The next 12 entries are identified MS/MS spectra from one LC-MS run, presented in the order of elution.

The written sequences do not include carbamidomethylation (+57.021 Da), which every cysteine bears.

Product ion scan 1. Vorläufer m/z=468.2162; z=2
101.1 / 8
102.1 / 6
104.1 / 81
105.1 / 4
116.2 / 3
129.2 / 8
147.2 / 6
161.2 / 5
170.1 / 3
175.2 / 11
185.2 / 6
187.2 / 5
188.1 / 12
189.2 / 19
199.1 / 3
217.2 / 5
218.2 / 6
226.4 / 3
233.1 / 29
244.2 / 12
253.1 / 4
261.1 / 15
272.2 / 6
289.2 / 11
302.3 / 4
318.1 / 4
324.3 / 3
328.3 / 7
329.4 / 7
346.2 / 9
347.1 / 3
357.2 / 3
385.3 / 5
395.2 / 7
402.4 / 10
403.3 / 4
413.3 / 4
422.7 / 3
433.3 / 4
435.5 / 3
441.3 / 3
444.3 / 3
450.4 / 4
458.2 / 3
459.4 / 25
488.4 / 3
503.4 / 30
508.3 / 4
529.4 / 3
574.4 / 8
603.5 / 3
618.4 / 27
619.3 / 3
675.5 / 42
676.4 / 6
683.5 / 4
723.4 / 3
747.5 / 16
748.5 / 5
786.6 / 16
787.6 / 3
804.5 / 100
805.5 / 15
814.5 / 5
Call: MGEDTINR (secure)
Mods: none
Identified fragments:
mz,ion
161.2,a(2)
175.2,y(1)
189.2,b(2)
272.2,y(2)-NH3
289.2,y(2)
318.1,b(3)
385.3,y(3)-NH3
402.4,y(3)
403.3,y(3) isotope
433.3,b(4)
459.4,p-H2O 2+
503.4,y(4)
618.4,y(5)
747.5,y(6)
748.5,y(6) isotope
804.5,y(7)
805.5,y(7) isotope

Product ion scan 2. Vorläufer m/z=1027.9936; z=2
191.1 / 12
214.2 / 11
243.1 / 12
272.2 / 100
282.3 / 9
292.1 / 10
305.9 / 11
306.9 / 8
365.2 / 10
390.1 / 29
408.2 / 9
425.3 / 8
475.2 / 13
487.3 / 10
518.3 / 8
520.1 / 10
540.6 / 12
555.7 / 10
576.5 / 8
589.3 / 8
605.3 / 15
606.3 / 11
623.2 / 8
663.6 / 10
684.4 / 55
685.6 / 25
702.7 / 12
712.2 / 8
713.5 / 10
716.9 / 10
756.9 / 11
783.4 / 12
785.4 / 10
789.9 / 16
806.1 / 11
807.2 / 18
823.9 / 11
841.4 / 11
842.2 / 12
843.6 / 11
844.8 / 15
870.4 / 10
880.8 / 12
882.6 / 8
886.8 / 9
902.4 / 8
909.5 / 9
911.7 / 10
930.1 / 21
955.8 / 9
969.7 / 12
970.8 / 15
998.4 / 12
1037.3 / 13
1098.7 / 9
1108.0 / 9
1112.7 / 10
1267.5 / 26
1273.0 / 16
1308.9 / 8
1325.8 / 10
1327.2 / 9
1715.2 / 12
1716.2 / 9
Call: LVQNM(+15.99)QVQEGEVPAEDPR (probable)
Mods: oxidation on M5
Identified fragments:
mz,ion
272.2,y(2)
663.6,y(12) 2+
684.4,y(6)
685.6,y(6) isotope
712.2,b(6)-H2O
713.5,b(6)-NH3
783.4,y(7)
969.7,y(9)
1098.7,y(10)
1325.8,y(12)

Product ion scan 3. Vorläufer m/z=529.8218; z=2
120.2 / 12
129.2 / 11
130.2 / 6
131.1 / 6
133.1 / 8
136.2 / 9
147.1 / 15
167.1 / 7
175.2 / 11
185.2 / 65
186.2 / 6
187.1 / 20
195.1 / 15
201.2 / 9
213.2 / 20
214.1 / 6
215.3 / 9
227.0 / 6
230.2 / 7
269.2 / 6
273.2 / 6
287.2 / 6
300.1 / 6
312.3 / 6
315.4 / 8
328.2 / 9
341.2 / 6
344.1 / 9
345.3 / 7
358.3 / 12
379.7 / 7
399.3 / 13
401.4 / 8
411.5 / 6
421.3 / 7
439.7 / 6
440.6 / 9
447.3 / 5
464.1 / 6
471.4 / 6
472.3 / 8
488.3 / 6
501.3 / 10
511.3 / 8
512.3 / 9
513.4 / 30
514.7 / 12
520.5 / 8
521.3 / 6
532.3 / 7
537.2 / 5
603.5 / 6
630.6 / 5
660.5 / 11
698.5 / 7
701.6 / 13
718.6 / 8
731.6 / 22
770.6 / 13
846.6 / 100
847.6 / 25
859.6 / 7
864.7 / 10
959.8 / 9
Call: VIDAFPIRK (secure)
Mods: none
Identified fragments:
mz,ion
120.2,imm(F)
129.2,y(1)-H2O
147.1,y(1)
185.2,a(2)
195.1,b(2)-H2O
213.2,b(2)
328.2,b(3)
399.3,b(4)
513.4,y(4)
660.5,y(5)
731.6,y(6)
846.6,y(7)
847.6,y(7) isotope

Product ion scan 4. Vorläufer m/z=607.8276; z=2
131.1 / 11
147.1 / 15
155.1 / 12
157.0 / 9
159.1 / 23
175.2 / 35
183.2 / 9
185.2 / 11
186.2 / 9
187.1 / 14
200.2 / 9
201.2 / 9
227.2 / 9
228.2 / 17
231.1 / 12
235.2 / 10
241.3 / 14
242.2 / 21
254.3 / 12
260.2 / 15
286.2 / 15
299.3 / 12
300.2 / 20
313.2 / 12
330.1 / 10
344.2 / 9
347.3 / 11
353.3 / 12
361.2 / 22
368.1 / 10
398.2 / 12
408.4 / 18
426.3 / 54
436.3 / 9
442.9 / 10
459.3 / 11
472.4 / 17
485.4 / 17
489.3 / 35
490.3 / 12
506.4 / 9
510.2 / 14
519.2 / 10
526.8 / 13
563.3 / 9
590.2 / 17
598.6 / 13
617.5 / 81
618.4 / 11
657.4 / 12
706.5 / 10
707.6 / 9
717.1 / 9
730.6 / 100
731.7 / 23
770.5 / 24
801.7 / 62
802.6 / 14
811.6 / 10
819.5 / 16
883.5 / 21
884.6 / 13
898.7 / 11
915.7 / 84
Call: ADLNALQQSVR (secure)
Mods: none
Identified fragments:
mz,ion
159.1,a(2)
175.2,y(1)
187.1,b(2)
300.2,b(3)
361.2,y(3)
472.4,y(4)-NH3
485.4,b(5)
489.3,y(4)
490.3,y(4) isotope
617.5,y(5)
618.4,y(5) isotope
730.6,y(6)
731.7,y(6) isotope
801.7,y(7)
802.6,y(7) isotope
915.7,y(8)

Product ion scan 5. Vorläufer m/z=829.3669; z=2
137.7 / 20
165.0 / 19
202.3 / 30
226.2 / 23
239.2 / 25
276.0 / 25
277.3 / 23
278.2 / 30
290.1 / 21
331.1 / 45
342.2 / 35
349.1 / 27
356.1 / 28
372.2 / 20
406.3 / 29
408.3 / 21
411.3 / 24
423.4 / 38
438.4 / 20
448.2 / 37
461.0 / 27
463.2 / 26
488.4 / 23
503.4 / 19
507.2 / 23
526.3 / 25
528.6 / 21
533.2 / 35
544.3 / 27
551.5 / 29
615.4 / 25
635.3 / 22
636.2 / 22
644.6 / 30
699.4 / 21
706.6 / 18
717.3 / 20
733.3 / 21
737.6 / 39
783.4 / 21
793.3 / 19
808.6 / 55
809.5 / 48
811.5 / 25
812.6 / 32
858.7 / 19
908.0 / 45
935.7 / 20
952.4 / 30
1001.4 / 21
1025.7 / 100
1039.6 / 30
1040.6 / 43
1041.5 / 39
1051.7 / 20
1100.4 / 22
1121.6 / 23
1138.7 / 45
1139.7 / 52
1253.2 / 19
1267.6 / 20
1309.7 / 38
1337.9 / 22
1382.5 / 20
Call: GGSM(+15.99)GNSGSVAWQFEK (secure)
Mods: oxidation on M4
Identified fragments:
mz,ion
202.3,b(3)
406.3,b(5)
423.4,y(3)
503.4,b(6)-NH3
551.5,y(4)
737.6,y(5)
808.6,y(6)
1051.7,y(9)
1138.7,y(10)
1309.7,y(12)

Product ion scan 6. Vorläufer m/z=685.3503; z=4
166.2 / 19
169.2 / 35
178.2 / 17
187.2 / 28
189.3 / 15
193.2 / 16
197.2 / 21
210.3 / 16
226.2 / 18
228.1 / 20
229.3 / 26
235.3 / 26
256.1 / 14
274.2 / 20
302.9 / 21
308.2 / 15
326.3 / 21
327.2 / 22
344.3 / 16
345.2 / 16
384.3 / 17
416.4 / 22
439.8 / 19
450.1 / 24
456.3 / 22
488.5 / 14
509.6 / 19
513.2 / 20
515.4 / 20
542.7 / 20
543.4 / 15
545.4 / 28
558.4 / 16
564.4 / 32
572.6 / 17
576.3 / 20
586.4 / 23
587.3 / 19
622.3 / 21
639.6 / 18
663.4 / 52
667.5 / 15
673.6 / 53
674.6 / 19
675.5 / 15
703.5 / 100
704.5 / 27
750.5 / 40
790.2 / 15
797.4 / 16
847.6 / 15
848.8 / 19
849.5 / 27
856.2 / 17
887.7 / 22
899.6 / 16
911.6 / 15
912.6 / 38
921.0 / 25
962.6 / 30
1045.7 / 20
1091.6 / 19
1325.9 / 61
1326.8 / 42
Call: KNM(+15.99)ITVPVENGTIPHEIVGENSTSR (probable)
Mods: oxidation on M3
Identified fragments:
mz,ion
302.9,b(5) 2+
564.4,y(5)
663.4,y(12) 2+
703.5,b(6)
704.5,b(6) isotope
750.5,y(7)
790.2,y(15)-H2O 2+
849.5,y(8)
856.2,y(16) 2+
899.6,b(8)
962.6,y(9)
1091.6,y(10)
1325.9,y(12)
1326.8,y(12) isotope

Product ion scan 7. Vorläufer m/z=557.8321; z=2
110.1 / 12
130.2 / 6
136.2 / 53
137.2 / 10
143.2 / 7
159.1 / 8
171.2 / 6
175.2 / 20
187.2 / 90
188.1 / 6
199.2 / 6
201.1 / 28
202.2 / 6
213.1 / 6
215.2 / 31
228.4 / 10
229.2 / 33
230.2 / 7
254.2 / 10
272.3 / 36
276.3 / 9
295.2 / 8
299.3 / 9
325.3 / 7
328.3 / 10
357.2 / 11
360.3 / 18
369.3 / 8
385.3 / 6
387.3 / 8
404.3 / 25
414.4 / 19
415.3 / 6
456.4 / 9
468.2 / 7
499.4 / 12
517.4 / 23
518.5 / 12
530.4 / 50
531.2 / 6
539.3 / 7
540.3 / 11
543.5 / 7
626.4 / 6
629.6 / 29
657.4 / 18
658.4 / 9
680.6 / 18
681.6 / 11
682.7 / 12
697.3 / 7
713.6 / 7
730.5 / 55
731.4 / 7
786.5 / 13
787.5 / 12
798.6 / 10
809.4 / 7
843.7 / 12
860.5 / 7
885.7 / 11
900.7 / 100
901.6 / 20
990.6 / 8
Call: TLGLTVGLANR (secure)
Mods: none
Identified fragments:
mz,ion
175.2,y(1)
187.2,a(2)
215.2,b(2)
254.2,b(3)-H2O
272.3,b(3)
360.3,y(3)
385.3,b(4)
456.4,y(4)-NH3
530.4,y(5)
531.2,y(5) isotope
629.6,y(6)
713.6,y(7)-NH3
730.5,y(7)
731.4,y(7) isotope
798.6,a(9)
843.7,y(8)
900.7,y(9)
901.6,y(9) isotope

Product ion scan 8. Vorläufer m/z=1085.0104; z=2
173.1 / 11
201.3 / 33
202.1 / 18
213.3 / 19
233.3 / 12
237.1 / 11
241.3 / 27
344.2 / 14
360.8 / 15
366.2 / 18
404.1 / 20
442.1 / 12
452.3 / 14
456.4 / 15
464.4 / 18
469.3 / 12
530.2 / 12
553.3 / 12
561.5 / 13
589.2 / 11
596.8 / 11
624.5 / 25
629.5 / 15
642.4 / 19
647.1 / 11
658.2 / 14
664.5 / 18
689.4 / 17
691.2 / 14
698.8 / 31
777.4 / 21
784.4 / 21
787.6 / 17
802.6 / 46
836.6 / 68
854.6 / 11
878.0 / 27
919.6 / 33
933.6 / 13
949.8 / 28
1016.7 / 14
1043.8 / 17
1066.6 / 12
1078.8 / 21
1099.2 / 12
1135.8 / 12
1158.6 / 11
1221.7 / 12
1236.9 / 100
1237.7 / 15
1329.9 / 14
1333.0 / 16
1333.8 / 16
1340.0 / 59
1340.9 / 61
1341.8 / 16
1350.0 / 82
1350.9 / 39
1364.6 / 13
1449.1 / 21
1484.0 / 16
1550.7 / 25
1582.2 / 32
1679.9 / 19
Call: EQGSAM(+15.99)TVLTGELPDATGYGR (secure)
Mods: oxidation on M6
Identified fragments:
mz,ion
241.3,b(2)-NH3
456.4,b(5)-NH3
624.5,y(6)
802.6,b(8)-H2O
836.6,y(8)
933.6,b(9)
949.8,y(9)
1016.7,b(10)-H2O
1078.8,y(10)
1135.8,y(11)
1236.9,y(12)
1237.7,y(12) isotope
1333.8,b(13)
1350.0,y(13)
1350.9,y(13) isotope
1449.1,y(14)

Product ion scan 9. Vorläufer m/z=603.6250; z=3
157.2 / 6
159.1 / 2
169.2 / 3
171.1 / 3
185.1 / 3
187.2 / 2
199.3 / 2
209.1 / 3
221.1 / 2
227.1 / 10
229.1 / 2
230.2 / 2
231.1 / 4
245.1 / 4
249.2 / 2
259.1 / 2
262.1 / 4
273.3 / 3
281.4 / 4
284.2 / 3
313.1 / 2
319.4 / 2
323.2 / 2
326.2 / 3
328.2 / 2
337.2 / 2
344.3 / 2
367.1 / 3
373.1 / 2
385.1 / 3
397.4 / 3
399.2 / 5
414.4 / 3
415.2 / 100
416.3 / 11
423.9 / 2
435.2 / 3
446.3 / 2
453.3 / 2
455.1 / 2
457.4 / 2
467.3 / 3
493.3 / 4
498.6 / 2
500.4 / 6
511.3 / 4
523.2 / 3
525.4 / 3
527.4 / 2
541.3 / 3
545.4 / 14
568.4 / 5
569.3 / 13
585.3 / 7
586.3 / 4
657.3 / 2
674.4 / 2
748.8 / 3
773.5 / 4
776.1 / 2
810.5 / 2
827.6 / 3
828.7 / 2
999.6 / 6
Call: ALFTEFTPEVEPGEDK (probable)
Mods: none
Identified fragments:
mz,ion
157.2,a(2)
185.1,b(2)
262.1,y(2)
415.2,b(4)-H2O
416.3,b(4)-H2O isotope
500.4,y(9) 2+
527.4,y(5)-H2O
545.4,y(5)
674.4,y(6)
773.5,y(7)
810.5,b(7)
999.6,y(9)

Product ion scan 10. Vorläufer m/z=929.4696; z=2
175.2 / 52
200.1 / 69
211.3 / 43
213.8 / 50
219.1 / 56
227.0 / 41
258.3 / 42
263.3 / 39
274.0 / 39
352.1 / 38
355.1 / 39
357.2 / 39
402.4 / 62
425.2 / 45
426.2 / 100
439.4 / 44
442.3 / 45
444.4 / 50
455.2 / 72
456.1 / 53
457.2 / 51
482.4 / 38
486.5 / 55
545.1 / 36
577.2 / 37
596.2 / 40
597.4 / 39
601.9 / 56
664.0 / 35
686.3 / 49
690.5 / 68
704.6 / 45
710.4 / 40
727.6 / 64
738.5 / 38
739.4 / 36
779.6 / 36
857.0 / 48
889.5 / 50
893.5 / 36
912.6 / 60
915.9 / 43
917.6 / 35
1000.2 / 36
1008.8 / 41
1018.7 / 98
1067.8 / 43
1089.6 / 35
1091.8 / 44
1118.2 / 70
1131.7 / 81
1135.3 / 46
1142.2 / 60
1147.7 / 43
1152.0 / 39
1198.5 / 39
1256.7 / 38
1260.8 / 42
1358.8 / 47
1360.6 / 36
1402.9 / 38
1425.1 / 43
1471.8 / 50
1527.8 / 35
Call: SGEILNLIENASDQAQR (secure)
Mods: none
Identified fragments:
mz,ion
175.2,y(1)
482.4,b(5)-H2O
704.6,y(6)
727.6,b(7)
889.5,y(8)
1018.7,y(9)
1131.7,y(10)
1358.8,y(12)
1471.8,y(13)

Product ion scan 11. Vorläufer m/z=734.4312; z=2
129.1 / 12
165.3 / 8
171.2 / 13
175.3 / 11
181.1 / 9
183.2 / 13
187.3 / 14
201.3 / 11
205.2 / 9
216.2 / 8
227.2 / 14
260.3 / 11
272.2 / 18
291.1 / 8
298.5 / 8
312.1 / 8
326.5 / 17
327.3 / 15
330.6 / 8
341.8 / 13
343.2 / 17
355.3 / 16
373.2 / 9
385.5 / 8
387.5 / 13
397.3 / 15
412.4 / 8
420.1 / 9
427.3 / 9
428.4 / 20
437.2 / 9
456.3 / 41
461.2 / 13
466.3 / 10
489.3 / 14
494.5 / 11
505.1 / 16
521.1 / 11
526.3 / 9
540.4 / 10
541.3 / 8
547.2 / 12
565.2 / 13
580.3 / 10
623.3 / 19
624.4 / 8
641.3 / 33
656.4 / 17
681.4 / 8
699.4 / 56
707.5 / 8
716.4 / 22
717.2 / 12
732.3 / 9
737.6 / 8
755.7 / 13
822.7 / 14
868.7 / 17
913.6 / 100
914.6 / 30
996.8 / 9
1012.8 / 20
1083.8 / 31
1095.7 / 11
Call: SALLAVPNVTDVLR (probable)
Mods: none
Identified fragments:
mz,ion
175.3,y(1)
272.2,b(3)
385.5,b(4)
387.5,y(3)
428.4,a(5)
456.3,b(5)
913.6,y(8)
914.6,y(8) isotope
1012.8,y(9)
1083.8,y(10)

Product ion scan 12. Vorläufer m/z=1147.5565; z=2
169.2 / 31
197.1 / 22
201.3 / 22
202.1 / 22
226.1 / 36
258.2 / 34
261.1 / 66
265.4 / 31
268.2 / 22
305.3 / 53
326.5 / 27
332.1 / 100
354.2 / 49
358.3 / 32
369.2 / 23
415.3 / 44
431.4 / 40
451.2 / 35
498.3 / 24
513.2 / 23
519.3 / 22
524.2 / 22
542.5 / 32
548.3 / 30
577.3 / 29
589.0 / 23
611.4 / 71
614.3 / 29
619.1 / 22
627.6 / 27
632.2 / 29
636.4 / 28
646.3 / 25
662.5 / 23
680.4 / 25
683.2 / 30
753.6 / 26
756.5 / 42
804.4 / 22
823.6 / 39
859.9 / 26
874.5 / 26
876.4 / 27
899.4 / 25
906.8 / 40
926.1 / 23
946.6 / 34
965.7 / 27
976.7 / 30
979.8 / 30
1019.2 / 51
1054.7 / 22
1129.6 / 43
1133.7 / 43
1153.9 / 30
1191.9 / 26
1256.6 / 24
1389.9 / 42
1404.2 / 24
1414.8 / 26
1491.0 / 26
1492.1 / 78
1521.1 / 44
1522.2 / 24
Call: SVAPAGQYTIDDTIAELEDGTK (probable)
Mods: none
Identified fragments:
mz,ion
169.2,b(2)-H2O
258.2,b(3)
305.3,y(3)
611.4,b(7)
662.5,y(6)
756.5,b(8)-H2O
906.8,y(16) 2+
926.1,y(17)-H2O 2+
1019.2,y(19) 2+
1054.7,y(20) 2+
1414.8,b(14)-H2O
1521.1,y(14)
1522.2,y(14) isotope

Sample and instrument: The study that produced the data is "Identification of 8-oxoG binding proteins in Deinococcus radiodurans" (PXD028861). Source species: Deinococcus radiodurans R1 = ATCC 13939 = DSM 20539. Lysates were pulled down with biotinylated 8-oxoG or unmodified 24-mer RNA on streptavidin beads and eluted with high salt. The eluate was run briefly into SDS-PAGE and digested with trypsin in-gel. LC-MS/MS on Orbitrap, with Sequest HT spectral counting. The enzyme used for digestion was trypsin. The fragments were produced by HCD. Fragment masses are of low resolution, good to about 0.5 m/z.